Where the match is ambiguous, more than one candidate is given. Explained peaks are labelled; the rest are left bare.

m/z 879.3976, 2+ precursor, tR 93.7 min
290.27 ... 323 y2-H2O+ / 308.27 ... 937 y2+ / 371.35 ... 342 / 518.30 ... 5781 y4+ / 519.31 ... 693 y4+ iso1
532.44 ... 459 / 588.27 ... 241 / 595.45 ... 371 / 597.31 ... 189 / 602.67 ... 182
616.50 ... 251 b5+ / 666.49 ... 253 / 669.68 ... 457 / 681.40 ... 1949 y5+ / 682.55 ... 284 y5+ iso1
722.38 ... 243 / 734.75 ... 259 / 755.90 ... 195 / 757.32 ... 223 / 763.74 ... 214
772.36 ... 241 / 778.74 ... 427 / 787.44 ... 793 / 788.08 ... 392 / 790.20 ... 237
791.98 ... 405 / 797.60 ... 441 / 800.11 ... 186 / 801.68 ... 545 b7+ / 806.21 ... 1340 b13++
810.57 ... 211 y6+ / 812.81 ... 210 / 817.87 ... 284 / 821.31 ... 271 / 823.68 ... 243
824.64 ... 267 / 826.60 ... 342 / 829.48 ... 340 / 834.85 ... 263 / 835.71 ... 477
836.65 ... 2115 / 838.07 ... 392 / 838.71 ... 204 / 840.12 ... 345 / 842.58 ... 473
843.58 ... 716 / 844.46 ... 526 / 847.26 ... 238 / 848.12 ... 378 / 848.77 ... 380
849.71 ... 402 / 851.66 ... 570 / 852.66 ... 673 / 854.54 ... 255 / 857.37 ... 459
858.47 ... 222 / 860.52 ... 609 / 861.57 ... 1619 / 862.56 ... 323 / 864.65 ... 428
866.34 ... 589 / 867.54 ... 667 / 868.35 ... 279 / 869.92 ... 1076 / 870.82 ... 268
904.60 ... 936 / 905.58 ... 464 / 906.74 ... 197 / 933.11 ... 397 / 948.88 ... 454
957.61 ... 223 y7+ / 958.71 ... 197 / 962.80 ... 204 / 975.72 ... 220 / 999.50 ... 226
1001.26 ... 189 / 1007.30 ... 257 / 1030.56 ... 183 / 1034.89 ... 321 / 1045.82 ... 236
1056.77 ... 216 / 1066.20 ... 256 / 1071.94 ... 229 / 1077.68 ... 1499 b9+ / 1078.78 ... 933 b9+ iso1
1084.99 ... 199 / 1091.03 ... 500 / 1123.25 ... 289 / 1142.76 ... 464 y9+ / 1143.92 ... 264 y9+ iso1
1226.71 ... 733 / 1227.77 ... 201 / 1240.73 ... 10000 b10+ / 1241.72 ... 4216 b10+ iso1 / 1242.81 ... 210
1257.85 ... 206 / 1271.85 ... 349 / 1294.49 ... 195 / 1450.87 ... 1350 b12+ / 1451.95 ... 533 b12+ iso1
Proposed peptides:
1. AIC[+71.0371]QEGKFEYPIC[+57.0215]E (70%)

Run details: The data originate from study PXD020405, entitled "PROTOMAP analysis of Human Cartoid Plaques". Source organism: Homo sapiens. The study compares the proteome of ruptured (ulcerated) regions of human carotid atherosclerotic plaques with stable plaque tissue from the same specimens, using the PROTOMAP approach. Sample details: material: carotid atherosclerotic plaque tissue; clinical group: carotid atherosclerosis; method: SDS-PAGE in-gel tryptic digest, label-free LC-MS/MS; fraction: gel band 8. Protease used: trypsin. The experiment used CID for fragmentation. Low-resolution MS/MS; allow 0.5 m/z on fragment masses.